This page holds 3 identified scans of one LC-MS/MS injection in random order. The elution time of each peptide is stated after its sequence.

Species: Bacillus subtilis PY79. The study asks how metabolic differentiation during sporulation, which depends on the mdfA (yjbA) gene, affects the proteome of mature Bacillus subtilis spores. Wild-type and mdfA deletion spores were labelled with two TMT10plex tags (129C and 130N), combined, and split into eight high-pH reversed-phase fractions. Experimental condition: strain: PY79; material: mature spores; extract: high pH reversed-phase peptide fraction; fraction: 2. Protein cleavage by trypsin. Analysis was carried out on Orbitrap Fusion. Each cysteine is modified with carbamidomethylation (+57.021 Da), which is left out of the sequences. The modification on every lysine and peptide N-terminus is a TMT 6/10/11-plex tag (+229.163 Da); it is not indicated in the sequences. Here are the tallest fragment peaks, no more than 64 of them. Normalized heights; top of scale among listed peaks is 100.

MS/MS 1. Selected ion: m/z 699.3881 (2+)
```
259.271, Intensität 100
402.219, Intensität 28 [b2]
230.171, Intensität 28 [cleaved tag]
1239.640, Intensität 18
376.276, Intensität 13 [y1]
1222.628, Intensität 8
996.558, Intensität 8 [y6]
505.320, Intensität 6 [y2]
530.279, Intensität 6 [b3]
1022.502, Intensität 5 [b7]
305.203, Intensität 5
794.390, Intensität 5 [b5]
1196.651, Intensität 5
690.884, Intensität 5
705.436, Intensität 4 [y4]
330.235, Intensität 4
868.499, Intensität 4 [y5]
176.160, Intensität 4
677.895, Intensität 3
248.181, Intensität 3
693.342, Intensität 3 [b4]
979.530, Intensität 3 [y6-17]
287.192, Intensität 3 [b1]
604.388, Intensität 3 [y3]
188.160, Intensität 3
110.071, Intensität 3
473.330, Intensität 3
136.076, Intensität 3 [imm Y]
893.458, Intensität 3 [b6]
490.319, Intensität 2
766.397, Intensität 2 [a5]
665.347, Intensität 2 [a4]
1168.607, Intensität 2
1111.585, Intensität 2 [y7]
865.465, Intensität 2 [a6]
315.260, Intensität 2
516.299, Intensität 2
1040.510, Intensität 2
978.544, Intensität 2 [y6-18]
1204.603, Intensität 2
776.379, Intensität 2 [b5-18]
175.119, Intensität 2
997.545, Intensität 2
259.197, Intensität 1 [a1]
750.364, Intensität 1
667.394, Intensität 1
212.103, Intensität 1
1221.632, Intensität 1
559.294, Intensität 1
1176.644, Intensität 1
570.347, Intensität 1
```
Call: GN[+0.9840]QYTVEK
Match probability: 0.99
Recorded at 33.9 min

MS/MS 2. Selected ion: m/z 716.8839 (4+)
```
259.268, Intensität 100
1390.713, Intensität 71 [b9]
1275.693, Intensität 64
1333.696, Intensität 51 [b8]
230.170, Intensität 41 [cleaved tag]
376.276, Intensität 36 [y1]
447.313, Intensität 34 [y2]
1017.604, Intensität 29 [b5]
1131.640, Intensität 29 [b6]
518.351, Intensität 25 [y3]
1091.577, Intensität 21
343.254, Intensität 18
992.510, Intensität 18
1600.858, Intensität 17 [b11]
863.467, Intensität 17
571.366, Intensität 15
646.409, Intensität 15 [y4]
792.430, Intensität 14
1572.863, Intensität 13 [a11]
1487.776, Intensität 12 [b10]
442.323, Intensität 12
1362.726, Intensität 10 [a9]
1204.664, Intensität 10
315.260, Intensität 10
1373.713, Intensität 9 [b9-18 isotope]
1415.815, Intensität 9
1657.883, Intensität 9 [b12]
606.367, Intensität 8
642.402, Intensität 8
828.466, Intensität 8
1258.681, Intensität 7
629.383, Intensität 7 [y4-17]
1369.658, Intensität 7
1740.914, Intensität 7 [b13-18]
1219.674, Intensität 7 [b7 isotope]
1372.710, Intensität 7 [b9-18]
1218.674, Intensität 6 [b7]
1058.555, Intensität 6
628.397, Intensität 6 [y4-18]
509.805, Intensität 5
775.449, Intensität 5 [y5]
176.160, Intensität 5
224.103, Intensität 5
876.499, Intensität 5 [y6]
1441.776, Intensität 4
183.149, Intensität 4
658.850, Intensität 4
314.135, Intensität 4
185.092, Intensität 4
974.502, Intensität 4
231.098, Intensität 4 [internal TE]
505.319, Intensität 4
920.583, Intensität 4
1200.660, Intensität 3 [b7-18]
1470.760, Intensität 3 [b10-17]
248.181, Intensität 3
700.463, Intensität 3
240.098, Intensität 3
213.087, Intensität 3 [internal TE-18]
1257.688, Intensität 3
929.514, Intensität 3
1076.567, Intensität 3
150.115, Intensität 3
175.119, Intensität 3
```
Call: KVSEN[+0.9840]NSN[+0.9840]GPIGTTETEQAAK
Match probability: 0.90
Other possibilities: KVSENN[+0.9840]SN[+0.9840]GPIGTTETEQAAK (confidence 0.05)
The fragments leave the site open.
Recorded at 40.9 min

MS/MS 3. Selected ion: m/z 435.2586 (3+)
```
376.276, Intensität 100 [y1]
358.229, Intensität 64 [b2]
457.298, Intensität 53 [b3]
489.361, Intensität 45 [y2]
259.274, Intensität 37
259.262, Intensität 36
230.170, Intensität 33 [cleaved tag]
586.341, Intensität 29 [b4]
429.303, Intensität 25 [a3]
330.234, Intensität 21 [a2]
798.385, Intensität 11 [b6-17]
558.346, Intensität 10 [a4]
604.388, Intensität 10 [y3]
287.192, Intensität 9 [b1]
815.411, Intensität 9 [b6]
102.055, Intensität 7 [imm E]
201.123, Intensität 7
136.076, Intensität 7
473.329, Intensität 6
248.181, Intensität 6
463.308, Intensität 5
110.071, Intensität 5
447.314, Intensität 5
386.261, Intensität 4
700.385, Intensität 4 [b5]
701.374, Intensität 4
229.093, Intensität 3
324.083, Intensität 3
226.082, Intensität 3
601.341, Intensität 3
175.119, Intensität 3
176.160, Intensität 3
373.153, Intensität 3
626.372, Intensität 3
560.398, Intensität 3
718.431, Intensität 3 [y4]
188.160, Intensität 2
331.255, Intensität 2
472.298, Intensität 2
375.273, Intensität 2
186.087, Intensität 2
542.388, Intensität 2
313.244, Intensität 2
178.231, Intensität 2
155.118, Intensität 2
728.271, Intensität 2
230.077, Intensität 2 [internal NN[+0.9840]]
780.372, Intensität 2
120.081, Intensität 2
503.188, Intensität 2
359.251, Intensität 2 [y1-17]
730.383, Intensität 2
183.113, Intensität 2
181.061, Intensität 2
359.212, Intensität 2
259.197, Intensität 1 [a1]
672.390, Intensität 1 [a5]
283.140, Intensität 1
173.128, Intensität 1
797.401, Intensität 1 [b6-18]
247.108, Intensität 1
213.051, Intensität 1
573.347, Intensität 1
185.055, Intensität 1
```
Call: GAVENN[+0.9840]LK
Match probability: 0.99
Recorded at 34.8 min